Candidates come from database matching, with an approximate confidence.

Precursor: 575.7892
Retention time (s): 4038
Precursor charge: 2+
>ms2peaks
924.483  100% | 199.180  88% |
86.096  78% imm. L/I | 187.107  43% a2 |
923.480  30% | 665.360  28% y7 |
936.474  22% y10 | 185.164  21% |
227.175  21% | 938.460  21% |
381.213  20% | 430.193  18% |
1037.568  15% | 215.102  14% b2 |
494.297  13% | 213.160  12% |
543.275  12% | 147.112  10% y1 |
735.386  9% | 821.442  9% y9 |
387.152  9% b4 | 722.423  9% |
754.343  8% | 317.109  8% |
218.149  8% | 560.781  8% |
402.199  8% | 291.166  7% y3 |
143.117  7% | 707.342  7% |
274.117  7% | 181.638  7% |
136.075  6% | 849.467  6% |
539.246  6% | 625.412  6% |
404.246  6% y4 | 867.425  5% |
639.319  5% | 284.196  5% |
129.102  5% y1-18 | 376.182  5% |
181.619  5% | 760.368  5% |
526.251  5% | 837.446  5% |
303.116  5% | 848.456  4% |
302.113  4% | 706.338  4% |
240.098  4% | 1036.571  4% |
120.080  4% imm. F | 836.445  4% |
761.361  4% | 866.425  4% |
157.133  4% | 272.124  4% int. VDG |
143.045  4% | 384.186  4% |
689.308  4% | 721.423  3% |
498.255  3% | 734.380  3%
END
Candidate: DVDGVGGFIGSK
How sure: secure, 99%
Formula: C50H79N13O18
Calculated monoisotopic mass: 1149.5666 Da
Precursor mass error: -2.4 ppm
Matched intensity: 29%
Bond coverage: 7 of 11
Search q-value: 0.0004
Precursor neutral mass: 1149.564 Da
Order not shown by the fragments: D1-V2, G6-F8, G10-S11
Probable co-eluting peptide: IISDNILYAK/2 at m/z 575.33, with y2 (218.149), b2 (227.175), y3 (381.213), y4 (494.297), b5 (543.275), y6 (721.423), y7 (836.445), y8 (923.480), y9 (1036.571)

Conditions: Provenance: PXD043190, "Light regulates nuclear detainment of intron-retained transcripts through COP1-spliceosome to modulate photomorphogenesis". Sample origin: Arabidopsis thaliana. Sample conditions: genotype: DCS1 overexpression (YFP tag); treatment: immunoprecipitation bait DCS1 (YFP tag). The digesting enzyme was trypsin. Instrument: Orbitrap Fusion; fragmentation: HCD.